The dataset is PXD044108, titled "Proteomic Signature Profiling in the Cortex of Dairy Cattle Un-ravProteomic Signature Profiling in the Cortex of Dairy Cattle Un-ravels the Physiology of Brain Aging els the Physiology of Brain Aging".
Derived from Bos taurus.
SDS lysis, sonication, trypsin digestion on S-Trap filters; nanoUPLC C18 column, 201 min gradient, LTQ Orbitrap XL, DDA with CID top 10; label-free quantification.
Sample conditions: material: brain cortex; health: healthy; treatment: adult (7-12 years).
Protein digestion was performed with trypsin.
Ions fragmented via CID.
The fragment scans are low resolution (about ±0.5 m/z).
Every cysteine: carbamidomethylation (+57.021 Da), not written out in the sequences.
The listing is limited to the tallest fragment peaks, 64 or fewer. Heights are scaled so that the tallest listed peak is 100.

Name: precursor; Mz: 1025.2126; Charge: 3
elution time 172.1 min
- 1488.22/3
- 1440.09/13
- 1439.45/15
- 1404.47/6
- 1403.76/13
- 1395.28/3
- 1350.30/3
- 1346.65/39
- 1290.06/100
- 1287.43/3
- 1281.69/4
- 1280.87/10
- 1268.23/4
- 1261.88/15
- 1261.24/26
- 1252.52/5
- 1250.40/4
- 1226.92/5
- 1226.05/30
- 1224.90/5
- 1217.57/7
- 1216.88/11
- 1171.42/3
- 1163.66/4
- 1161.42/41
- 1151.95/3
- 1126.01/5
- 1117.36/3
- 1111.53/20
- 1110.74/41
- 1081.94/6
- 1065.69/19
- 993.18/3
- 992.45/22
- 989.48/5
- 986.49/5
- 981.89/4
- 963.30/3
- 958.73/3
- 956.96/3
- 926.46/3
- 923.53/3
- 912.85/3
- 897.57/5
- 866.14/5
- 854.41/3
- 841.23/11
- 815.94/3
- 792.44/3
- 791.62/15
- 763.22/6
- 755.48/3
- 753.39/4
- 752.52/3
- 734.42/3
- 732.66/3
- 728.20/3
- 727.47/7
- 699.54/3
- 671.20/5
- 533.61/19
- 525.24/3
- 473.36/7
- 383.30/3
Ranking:
1. VPADLGAETGLQQLVGALCDLPRPEGLQR 99%
Formula: C132H221N39O43S; Calculated monoisotopic mass: 3072.6026 Da; Mass error: +4.3 ppm; Share of listed intensity explained: 70%; Species: Bos taurus; Precursor neutral mass: 3072.616 Da
Ions assigned:
- 1488.22/3 "?"
- 1440.09/13 "?"
- 1439.45/15 "y27++"
- 1404.47/6 "?"
- 1403.76/13 "y26++"
- 1395.28/3 "?"
- 1350.30/3 "?"
- 1346.65/39 "y25++"
- 1290.06/100 "y24++"
- 1287.43/3 "?"
- 1281.69/4 "?"
- 1280.87/10 "b13 or y24-H2O++"
- 1268.23/4 "?"
- 1261.88/15 "?"
- 1261.24/26 "y23++"
- 1252.52/5 "?"
- 1250.40/4 "?"
- 1226.92/5 "?"
- 1226.05/30 "y22++"
- 1224.90/5 "?"
- 1217.57/7 "?"
- 1216.88/11 "y22-H2O++"
- 1171.42/3 "?"
- 1163.66/4 "y10-NH3"
- 1161.42/41 "y21++"
- 1151.95/3 "?"
- 1126.01/5 "?"
- 1117.36/3 "?"
- 1111.53/20 "?"
- 1110.74/41 "y20++"
- 1081.94/6 "?"
- 1065.69/19 "y9"
- 993.18/3 "?"
- 992.45/22 "y28+++"
- 989.48/5 "?"
- 986.49/5 "?"
- 981.89/4 "?"
- 963.30/3 "?"
- 958.73/3 "?"
- 956.96/3 "?"
- 926.46/3 "?"
- 923.53/3 "?"
- 912.85/3 "?"
- 897.57/5 "y16++"
- 866.14/5 "?"
- 854.41/3 "b9"
- 841.23/11 "y15++"
- 815.94/3 "?"
- 792.44/3 "?"
- 791.62/15 "y14++"
- 763.22/6 "?"
- 755.48/3 "?"
- 753.39/4 "b8"
- 752.52/3 "?"
- 734.42/3 "?"
- 732.66/3 "?"
- 728.20/3 "?"
- 727.47/7 "y12++"
- 699.54/3 "y6"
- 671.20/5 "?"
- 533.61/19 "y9++"
- 525.24/3 "?"
- 473.36/7 "y4"
- 383.30/3 "b4"